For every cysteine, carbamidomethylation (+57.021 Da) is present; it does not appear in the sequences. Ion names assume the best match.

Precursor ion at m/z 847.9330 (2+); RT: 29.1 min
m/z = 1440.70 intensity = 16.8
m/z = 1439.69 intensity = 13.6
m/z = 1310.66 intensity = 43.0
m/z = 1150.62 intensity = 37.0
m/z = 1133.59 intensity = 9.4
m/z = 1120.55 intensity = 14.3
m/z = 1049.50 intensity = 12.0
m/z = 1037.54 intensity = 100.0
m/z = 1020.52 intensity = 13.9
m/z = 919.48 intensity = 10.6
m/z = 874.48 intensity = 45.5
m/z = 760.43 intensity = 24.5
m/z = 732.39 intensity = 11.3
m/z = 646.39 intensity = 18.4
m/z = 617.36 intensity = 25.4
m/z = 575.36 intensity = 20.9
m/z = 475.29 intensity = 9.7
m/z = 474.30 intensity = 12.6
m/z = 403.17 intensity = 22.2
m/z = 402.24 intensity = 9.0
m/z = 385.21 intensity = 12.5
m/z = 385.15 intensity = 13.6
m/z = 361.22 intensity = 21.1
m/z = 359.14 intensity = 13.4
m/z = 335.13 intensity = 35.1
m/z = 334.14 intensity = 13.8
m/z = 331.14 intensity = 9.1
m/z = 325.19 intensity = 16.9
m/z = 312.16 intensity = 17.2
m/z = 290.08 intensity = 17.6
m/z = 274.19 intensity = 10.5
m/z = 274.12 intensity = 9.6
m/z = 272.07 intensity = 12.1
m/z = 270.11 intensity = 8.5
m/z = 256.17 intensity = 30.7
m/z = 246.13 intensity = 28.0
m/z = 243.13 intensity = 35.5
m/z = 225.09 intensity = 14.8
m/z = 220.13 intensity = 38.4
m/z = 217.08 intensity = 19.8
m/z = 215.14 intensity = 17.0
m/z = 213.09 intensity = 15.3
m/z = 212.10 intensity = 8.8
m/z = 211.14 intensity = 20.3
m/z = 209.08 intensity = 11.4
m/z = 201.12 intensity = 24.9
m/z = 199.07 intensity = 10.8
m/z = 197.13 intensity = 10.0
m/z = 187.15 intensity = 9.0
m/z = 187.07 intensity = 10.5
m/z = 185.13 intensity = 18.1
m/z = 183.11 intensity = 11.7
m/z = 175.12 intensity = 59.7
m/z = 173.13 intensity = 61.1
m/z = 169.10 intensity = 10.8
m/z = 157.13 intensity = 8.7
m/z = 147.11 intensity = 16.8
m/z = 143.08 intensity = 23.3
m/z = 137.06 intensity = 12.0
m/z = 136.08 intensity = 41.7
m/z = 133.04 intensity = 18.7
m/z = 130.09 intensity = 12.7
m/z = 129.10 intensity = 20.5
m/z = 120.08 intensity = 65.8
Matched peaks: 175.12 (y1 +R), 274.19 (y2 +V), 361.22 (y3 +S), 474.30 (y4 +L), 575.36 (y5 +T), 646.39 (y6 +A), 760.43 (y7 +N), 874.48 (y8 +N), 1037.54 (y9 +Y), 1150.62 (y10 +I), 1310.66 (y11 +C), 1439.69 (y12 +E), 143.08 (b2 +AA), 256.17 (b3 +L), 385.21 (b4 +E), 1020.52 (y9-NH3), 1133.59 (y10-NH3), 385.15 (int LEC-H2O), 403.17 (int LEC), 133.04 (Imm-C(cam)), 136.08 (Imm-Y), 1440.70 (y12 13C)
Possible sequences:
1) AALECIYNNATLSVR (prob. 99%)
Calculated monoisotopic mass: 1693.8458 Da
Explained intensity: 45%
Backbone bonds with an ion: 13 of 14
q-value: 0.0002
Protein's organism: Saccharomyces cerevisiae
Residues whose order the peaks leave open: none

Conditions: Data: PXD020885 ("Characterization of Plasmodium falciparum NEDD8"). The sample under study is from Saccharomyces cerevisiae. Experimental condition: strain: BY4741; material: anti-HA immunoprecipitate of cell lysate; genotype: rub1 deletion expressing HA-tagged P. falciparum NEDD8; treatment: anti-HA immunoprecipitation; medium: YPD; extract: in-gel tryptic digest. Proteins were cut into peptides with trypsin. The instrument in this experiment was Q Exactive HF; ions were fragmented by HCD.